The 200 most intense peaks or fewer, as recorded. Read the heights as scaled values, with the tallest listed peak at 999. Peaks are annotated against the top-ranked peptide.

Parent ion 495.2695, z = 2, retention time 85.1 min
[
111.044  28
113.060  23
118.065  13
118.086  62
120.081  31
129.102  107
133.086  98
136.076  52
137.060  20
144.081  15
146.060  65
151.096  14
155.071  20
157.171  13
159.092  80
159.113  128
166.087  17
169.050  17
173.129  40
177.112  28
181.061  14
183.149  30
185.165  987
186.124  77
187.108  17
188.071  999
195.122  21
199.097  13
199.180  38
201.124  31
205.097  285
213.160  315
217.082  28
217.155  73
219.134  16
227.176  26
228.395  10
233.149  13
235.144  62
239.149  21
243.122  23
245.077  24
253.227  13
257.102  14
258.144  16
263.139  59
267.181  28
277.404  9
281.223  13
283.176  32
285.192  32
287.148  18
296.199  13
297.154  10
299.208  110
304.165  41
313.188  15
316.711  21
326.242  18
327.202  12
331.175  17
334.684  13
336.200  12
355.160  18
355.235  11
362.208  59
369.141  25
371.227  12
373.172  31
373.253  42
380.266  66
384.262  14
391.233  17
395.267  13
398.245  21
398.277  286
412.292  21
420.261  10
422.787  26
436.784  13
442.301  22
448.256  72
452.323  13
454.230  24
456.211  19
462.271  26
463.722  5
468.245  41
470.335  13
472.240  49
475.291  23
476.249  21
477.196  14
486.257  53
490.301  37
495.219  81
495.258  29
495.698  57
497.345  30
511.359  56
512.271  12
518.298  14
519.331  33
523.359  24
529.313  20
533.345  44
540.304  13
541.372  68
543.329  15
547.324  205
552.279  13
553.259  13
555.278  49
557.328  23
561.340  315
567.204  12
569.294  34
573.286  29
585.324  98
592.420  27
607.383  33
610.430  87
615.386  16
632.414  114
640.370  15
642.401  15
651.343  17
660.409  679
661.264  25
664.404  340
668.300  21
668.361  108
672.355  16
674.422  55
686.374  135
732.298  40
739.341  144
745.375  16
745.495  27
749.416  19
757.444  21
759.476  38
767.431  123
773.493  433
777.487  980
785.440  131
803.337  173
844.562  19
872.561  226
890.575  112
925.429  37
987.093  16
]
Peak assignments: 205.097 -> y1, 304.165 -> y2, 245.077 -> b2, 373.172 -> b3, 486.257 -> b4, 585.324 -> b5, 686.374 -> b6, 785.440 -> b7, 355.160 -> b3-18, 468.245 -> b4-18, 668.361 -> b6-18, 334.684 -> b6-18(2+), 767.431 -> b7-18, 217.082 -> a2, 557.328 -> a5, 757.444 -> a7, 159.092 -> imm. W
Call: DEKLVTVW
Assignment confidence: 0.90
Monoisotopic mass: 988.5229 Da | Mass error: +1.5 ppm | Intensity explained: 11% | Bond coverage: 6 of 7 | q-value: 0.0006 | Protein: Serine/threonine-protein phosphatase 6 catalytic subunit (PPP6C, O00743) | Position in protein: 249-256
Probable co-eluting peptide: VLLGKVYVV (2+, m/z 495.32): 118.086 -> y1, 213.160 -> b2, 217.155 -> y2, 326.242 -> b3, 511.359 -> b5, 607.383 -> y5, 610.430 -> b6, 664.404 -> y6, 773.493 -> b7, 777.487 -> y7, 872.561 -> b8, 890.575 -> y8

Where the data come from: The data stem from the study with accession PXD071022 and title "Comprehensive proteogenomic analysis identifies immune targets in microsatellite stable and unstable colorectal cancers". Organism(s): Homo sapiens. The sample: material: primary tumor tissue (large intestine); clinical group: colorectal adenocarcinoma; extract: HLA class I peptides (W6/32 immunoprecipitation). The peptides were analyzed without enzymatic digestion. MS instrument: Orbitrap Ascend.